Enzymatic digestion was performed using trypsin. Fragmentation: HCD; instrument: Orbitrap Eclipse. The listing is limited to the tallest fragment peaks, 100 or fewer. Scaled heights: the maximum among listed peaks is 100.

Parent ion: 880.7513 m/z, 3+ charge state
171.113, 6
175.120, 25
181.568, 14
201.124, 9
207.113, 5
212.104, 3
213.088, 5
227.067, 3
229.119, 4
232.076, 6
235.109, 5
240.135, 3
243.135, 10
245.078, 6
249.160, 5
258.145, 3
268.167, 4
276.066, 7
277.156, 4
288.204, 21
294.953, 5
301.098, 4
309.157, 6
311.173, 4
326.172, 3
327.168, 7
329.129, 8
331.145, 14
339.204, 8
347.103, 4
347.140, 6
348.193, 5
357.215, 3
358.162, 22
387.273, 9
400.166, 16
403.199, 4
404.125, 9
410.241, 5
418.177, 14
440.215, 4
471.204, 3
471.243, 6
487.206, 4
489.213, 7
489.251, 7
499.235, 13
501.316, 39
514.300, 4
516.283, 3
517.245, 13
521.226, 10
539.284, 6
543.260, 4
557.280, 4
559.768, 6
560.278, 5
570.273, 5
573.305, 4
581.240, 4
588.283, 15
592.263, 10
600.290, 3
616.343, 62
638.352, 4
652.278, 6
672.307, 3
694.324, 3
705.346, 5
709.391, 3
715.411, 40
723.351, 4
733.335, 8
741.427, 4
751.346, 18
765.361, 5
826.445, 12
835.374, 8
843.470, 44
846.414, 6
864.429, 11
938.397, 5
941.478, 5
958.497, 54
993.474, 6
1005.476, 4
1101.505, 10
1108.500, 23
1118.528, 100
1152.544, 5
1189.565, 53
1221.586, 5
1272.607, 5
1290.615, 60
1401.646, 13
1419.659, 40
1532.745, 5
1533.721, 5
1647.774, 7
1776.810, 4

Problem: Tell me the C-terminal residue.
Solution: R = arginine.

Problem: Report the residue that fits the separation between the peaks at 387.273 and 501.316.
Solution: gap=114.043; residue=asparagine (N); residue mass=114.043

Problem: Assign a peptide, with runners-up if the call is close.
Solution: VAC(cam)SVAYLEDIETAC(cam)DQVDNVIR [99%]

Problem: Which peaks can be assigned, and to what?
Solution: 171.113 is b2 | 175.120 is y1 | 201.124 is DI-CO internal | 207.113 is AY-CO internal | 227.067 is ED-H2O internal | 229.119 is DI internal | 232.076 is AC(cam) internal | 235.109 is AY internal | 240.135 is SVA-H2O internal | 243.135 is LE internal | 245.078 is ED internal | 249.160 is YL-CO internal | 258.145 is SVA internal | 276.066 is C(cam)D internal | 277.156 is YL internal | 288.204 is y2 | 329.129 is C(cam)SV-H2O internal | 331.145 is b3 | 347.103 is AC(cam)D internal | 347.140 is C(cam)SV internal | 348.193 is AYL internal | 358.162 is LED internal | 387.273 is y3 | 400.166 is b4-H2O | 404.125 is C(cam)DQ internal | 418.177 is b4 | 471.243 is y8-NH3(2+) | 487.206 is EDIE internal | 489.251 is a5 | 499.235 is b5-H2O | 501.316 is y4 | 517.245 is b5 | 521.226 is YLED internal | 559.768 is y9(2+) | 570.273 is b6-H2O | 588.283 is b6 | 616.343 is y5 | 715.411 is y6 | 723.351 is a7 | 733.335 is b7-H2O | 751.346 is b7 | 826.445 is y7-NH3 | 843.470 is y7 | 846.414 is b8-H2O | 864.429 is b8 | 941.478 is y8-NH3 | 958.497 is y8 | 993.474 is b9 | 1101.505 is y9-NH3 | 1108.500 is b10 | 1118.528 is y9 | 1189.565 is y10 | 1221.586 is b11 | 1272.607 is y11-H2O | 1290.615 is y11 | 1401.646 is y12-H2O | 1419.659 is y12 | 1532.745 is y13 | 1647.774 is y14 | 1776.810 is y15

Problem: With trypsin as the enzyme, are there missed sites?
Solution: Missed sites: 0.

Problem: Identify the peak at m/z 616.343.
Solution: The annotation at m/z 616.343 is y5, which stands for the last 5 residues (DNVIR), charge 1+.